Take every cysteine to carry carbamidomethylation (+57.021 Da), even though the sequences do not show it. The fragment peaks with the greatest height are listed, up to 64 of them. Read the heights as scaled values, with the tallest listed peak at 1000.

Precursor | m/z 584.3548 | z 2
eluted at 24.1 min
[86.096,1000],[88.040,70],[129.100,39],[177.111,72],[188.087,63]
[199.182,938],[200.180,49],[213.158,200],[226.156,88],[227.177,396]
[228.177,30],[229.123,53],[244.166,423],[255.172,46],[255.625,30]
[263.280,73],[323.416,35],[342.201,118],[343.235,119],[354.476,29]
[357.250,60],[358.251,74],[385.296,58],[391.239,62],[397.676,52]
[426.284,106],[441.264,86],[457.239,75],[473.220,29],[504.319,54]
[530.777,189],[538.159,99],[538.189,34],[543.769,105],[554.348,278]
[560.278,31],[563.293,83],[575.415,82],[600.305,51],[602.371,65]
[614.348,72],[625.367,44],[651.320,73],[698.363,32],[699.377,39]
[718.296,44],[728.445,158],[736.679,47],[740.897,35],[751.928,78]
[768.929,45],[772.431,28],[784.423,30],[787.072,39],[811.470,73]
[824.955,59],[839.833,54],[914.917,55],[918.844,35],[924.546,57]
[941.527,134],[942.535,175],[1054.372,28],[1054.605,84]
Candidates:
- ILDVLEQIPK (almost certain, 99%)
Modifications: none | Precursor error: +3.4 ppm | Matched intensity: 58% | Bonds covered: 7 of 9 | Organism: Equus caballus
Identified fragments:
immonium L/I	86.096
immonium D	88.040
a2+	199.182
VL internal	213.158
y2-H2O+	226.156
b2+	227.177
y2+	244.166
b3+	342.201
y3+	357.250
b4+	441.264
b5+	554.348
y5+	614.348
b7+	811.470
b8+	924.546
y8+	941.527
y9+	1054.605

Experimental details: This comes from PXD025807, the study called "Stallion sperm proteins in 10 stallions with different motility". The origin of the sample is Equus caballus. Recorded for this sample: material: spermatozoa; method: reversed-phase UHPLC, positive ESI, Q-TOF, auto MS/MS, label-free. Enzyme: trypsin. Peptides were fragmented with CID.